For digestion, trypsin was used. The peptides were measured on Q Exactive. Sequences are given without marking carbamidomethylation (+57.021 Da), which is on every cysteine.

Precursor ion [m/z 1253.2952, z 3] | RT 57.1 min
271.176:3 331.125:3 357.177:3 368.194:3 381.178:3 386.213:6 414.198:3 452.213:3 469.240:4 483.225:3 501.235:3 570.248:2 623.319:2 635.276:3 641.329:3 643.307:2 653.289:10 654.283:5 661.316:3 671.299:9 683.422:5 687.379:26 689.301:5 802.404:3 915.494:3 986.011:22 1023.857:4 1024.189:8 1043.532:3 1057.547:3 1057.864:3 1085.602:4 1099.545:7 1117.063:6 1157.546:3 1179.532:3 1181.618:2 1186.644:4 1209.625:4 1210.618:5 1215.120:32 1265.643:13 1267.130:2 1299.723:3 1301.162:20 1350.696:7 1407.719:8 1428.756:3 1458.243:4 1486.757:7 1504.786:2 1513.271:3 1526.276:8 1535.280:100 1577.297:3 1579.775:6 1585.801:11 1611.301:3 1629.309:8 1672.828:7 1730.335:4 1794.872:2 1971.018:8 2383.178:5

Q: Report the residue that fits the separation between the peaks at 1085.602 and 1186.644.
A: gap=101.042; residue=threonine (T); residue mass=101.048

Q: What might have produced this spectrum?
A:
  GIGADSSTPGTNVATPVFDGAREEEITGLLDSTLPNR 0.99

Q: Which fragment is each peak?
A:
331.125 → internal GADS
357.177 → internal IGAD
386.213 → y3
414.198 → b5
469.240 → internal PGTNV
483.225 → b6-H2O
501.235 → b6
570.248 → b7-H2O
661.316 → a8
671.299 → b8-H2O
687.379 → y6
689.301 → b8
802.404 → y7
915.494 → y8
986.011 → y18++
1043.532 → y19++
1085.602 → y10
1117.063 → y20++
1157.546 → b13
1186.644 → y11
1215.120 → y22++
1265.643 → y23++
1299.723 → y12
1301.162 → y24++
1350.696 → y25++
1407.719 → y26++
1428.756 → y13
1458.243 → y27++
1486.757 → y28++
1526.276 → y29-H2O++
1535.280 → y29++
1577.297 → y30-NH3++
1579.775 → b32++
1585.801 → y30++
1629.309 → y31++
1672.828 → b18
1730.335 → y33++
1971.018 → y18

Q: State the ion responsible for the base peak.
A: m/z 1535.280 represents y29++, namely the last 29 residues (PGTNVATPVFDGAREEEITGLLDSTLPNR), charge 2+.

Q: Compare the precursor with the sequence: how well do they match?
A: The calculated m/z comes out at 1253.2887, for an error of +5.2 ppm.

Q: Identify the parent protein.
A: DNA-directed RNA polymerase subunit beta (rpoB, Q0RRT0), residues 925 to 961.

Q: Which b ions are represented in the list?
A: b5, b6, b8, b13, b18 and b32.